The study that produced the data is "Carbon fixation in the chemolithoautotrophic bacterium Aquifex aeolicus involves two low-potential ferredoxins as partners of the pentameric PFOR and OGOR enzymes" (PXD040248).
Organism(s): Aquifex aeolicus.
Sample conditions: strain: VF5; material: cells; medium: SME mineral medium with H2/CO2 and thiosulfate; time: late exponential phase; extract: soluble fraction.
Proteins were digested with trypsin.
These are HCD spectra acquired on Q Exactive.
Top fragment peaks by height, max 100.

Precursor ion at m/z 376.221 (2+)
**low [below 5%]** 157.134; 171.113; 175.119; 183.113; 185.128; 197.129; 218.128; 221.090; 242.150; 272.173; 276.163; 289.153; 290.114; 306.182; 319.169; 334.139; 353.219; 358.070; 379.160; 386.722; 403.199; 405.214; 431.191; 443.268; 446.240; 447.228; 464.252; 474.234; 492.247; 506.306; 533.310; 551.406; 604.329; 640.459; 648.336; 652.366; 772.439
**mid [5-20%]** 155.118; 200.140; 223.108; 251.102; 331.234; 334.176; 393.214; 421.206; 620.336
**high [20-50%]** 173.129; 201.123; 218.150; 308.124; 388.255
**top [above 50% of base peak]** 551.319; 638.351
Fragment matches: IA-CO internal = 157.134, GI internal = 171.113, a2 = 173.129, b2-H2O = 183.113, IA internal = 185.128, y2-H2O = 200.140, b2 = 201.123, y2 = 218.150, YG internal = 221.090, SY-CO internal = 223.108, GIA internal = 242.150, SY internal = 251.102, y5++ = 276.163, SYG-H2O internal = 290.114, SYG internal = 308.124, y3 = 331.234, YGI internal = 334.176, y4 = 388.255, a4 = 393.214, b4-H2O = 403.199, YGIA internal = 405.214, b4 = 421.206, y5 = 551.319, y6-H2O = 620.336, y6 = 638.351
Rank 1: LSYGIAK
Probability: 99%
Mods: none
Molecular formula: C35H58N8O10
Calculated monoisotopic mass: 750.4276 Da
Matched intensity: 87%
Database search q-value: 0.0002
Organism: Aquifex aeolicus
Measured neutral mass: 750.427 Da
Stretches of unproven order: A6-K7